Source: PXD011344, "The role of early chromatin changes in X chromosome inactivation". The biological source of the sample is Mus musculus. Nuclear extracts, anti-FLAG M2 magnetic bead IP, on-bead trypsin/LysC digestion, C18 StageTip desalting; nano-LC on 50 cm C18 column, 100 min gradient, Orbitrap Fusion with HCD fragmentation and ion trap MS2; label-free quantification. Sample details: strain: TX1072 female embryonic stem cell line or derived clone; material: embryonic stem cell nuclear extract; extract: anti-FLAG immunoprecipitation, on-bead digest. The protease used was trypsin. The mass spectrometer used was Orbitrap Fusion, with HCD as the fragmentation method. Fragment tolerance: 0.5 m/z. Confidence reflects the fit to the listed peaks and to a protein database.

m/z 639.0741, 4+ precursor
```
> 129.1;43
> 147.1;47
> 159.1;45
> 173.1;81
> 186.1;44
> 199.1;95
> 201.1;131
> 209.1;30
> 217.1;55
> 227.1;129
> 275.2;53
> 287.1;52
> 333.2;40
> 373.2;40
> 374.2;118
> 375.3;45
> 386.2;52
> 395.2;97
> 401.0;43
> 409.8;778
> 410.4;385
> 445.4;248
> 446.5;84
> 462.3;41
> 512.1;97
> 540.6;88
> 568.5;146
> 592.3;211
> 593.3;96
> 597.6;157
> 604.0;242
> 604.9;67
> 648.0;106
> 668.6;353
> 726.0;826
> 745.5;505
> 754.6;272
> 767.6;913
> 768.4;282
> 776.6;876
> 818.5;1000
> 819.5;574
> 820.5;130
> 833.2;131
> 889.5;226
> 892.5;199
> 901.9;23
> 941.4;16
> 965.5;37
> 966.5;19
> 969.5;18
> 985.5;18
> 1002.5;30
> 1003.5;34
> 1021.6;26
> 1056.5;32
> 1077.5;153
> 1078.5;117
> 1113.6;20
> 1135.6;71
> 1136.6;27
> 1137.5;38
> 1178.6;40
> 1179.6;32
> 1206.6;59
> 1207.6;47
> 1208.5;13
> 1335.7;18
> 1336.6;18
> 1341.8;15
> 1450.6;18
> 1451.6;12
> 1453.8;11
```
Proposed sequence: WAHAVREDGLAEDTLAPEFANLK (99%)
Monoisotopic mass: 2552.2660 Da
Mass error: +0.5 ppm
Backbone bonds with an ion: 12 of 22
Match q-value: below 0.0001
Species: Mus musculus
Observed mass: 2552.267 Da
Fragment ions: 129.1 [y(1)-H2O] | 147.1 [y(1)] | 374.2 [y(3)] | 395.2 [b(3)] | 409.8 [y(7)++] | 445.4 [y(4) or y(8)++] | 512.1 [b(9)++ or b(14)-H2O+++] | 568.5 [b(10)++] | 592.3 [y(5)] | 593.3 [y(5) iso1] | 604.0 [b(11)++] | 668.6 [b(12)++] | 726.0 [b(13)++] | 767.6 [b(14)-H2O++] | 776.6 [b(14)++] | 818.5 [y(7)] | 819.5 [y(7) iso1] | 833.2 [b(15)++] | 889.5 [y(8)] | 965.5 [b(8)] | 966.5 [b(8) iso1] | 1002.5 [y(9)] | 1135.6 [b(10)] | 1136.6 [b(10) iso1] | 1206.6 [b(11)] | 1207.6 [b(11) iso1] | 1335.7 [b(12)] | 1336.6 [b(12) iso1] | 1450.6 [b(13)] | 1451.6 [b(13) iso1]